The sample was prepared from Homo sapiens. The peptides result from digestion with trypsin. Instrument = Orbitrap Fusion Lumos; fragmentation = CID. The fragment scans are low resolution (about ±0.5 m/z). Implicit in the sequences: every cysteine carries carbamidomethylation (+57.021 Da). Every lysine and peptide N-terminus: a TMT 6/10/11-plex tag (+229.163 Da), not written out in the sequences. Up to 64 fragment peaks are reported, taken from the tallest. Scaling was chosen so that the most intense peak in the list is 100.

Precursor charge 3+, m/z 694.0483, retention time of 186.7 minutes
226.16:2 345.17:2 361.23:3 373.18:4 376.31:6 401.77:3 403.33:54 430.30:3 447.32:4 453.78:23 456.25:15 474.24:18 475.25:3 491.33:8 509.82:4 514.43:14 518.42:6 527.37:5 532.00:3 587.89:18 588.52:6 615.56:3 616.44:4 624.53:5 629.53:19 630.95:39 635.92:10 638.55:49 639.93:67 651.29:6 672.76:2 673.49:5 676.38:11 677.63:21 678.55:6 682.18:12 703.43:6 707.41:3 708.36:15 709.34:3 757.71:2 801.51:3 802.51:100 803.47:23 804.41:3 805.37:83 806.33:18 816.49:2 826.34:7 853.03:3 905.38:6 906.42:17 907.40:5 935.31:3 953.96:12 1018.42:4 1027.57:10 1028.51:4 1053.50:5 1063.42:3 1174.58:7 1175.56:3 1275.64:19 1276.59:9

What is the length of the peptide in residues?
Residue count: 16.

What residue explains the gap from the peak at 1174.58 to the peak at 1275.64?
The gap amounts to 101.06; the matching residue is threonine (T) at residue mass 101.05.

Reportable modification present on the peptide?
Yes, it is modified: formylation on S15.

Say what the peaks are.
- y1 +K, 376.31
- y2 +S(+27.99), 491.33
- y3 +C, 651.29
- y4 +G, 708.36
- y5 +P, 805.37
- y5 2+, 403.33
- y6 +T, 906.42
- y6 2+, 453.78
- y7 +F, 1053.50
- y7 2+, 527.37
- y10 2+ +PGA, 639.93
- b5, 703.43
- b6 +V, 802.51
- b9 +PGA, 1027.57
- b9 2+, 514.43
- b10 +F, 1174.58
- b10 2+, 587.89
- b11 +T, 1275.64
- b11 2+, 638.55
- b15 2+, 853.03
- y2-NH3, 474.24
- y10-H2O 2+, 630.95
- b11-H2O 2+, 629.53
- y2-NH3 isotope, 475.25
- y4 isotope, 709.34
- b6 isotope, 803.47
- y5 isotope, 806.33
- y6 isotope, 907.40
- b9 isotope, 1028.51
- b10 isotope, 1175.56
- b11 isotope, 1276.59

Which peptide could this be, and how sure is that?
  GVLFGVPGAFTPGCS(+27.99)K (confidence 90%)

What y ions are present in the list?
y1, y2, y3, y4, y5, y6, y7 and y10.

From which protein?
Peroxiredoxin-5, mitochondrial (PRDX5, P30044), residues 87 to 102.

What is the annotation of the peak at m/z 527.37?
m/z: 527.37 | Ion: y7 2+ | Description: the last 7 residues (FTPGCSK), charge 2+